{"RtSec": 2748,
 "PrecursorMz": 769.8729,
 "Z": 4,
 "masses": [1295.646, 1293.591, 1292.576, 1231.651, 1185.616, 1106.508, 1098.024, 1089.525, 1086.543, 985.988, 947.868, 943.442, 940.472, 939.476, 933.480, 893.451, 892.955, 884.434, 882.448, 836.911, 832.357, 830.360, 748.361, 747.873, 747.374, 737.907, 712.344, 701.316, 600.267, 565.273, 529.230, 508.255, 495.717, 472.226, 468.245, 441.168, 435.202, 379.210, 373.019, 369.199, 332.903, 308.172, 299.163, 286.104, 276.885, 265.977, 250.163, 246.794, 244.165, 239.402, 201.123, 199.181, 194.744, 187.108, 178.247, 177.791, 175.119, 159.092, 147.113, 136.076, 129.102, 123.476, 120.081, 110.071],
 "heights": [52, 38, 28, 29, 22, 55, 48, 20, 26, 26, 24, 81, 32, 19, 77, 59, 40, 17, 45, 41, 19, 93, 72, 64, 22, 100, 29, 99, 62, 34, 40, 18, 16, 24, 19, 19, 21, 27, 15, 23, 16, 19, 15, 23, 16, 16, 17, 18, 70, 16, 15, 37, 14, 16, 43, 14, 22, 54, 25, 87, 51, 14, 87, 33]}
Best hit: HGIAEGFGIGFVDNKEIWYLETAC[+57.0215]GHR
Certainty: 99%
Modified residues: carbamidomethylation on C24 | Calculated mass: 3075.4661 Da | Share of listed intensity explained: 52% | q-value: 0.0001 | Neutral mass: 3075.462 Da | Stretches of unproven order: H1-I3, G8-I9, D13-I17, G25-H26
Fragment matches: {"y6+": 701.316, "y7+": 830.360, "immonium Y": 136.076, "immonium F": 120.081, "y8+": 943.442, "y5+": 600.267, "b17++ isotope": 893.451, "y9+": 1106.508, "immonium W": 159.092, "y18++": 1098.024, "b9+": 882.448, "b17++": 892.955, "y4+": 529.230, "b6+": 565.273, "immonium H": 110.071, "b7+": 712.344, "y10+": 1292.576, "b4+": 379.210, "b18++": 985.988, "b11+": 1086.543, "y8++": 472.226, "y3+": 369.199, "y1+": 175.119, "b12+": 1185.616, "b3+": 308.172, "b10+": 939.476, "b5+": 508.255, "b17-NH3++": 884.434}

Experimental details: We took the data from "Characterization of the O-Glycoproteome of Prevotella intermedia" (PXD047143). organism=Prevotella intermedia ATCC 25611 = DSM 20706. Recorded for this sample: strain: ATCC 25611. The enzyme used for digestion was trypsin. The mass spectrometer was Orbitrap Fusion Lumos.